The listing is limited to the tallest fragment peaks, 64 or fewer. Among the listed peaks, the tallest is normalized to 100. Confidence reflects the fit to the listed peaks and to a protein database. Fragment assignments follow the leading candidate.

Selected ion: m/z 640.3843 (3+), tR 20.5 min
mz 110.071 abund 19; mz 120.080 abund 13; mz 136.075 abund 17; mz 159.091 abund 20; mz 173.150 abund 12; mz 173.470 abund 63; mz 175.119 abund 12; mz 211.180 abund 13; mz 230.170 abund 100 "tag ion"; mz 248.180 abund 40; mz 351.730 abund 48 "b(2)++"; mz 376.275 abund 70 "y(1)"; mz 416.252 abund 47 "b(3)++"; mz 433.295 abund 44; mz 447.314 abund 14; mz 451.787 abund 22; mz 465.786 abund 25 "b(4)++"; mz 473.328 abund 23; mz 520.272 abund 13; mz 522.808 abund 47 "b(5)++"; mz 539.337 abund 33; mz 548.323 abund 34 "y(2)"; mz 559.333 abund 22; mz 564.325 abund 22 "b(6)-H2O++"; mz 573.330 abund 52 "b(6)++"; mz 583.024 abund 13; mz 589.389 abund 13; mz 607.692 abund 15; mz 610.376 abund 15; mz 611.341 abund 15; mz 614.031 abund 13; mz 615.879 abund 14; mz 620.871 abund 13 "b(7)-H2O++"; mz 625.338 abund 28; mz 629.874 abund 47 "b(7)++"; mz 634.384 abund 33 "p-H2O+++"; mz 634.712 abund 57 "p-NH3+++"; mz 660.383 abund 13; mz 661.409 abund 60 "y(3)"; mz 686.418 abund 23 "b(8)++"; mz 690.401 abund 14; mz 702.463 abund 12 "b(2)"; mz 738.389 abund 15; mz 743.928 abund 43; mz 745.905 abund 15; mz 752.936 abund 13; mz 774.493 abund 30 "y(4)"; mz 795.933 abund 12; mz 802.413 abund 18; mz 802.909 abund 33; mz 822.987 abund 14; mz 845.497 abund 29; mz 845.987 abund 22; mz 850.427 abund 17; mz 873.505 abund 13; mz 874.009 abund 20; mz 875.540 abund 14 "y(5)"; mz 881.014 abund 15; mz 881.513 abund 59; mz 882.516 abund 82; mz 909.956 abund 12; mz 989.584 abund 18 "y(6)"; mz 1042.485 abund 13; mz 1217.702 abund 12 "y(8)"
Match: [TMT6plex]-K[TMT6plex]DEVNTLLD[Carbamidomethyl]K[TMT6plex]
Est. probability: 90%
Modifications: a TMT 6/10/11-plex tag on the N-terminus, a TMT 6/10/11-plex tag on K1, carbamidomethylation on D9 and a TMT 6/10/11-plex tag on K10; Calculated mass: 1918.1344 Da; Mass error: -1.7 ppm; Bonds covered: 8 of 9; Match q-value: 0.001; Protein: Elongation factor 2 (CTHT_0033570, G0S5T7); Position in protein: 295-304; Stretches of unproven order: K1-D2

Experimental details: The analysed material came from Thermochaetoides thermophila. Conditions of this sample: strain: CGMCC 3.17990; material: mycelium; medium: CCM medium; time: 3 days growth; temperature: 30, 50 and 55 °C mixed in one TMT set; fraction: 1. Digestion protease: trypsin. The spectra come from Q Exactive Plus, and fragmentation was by HCD.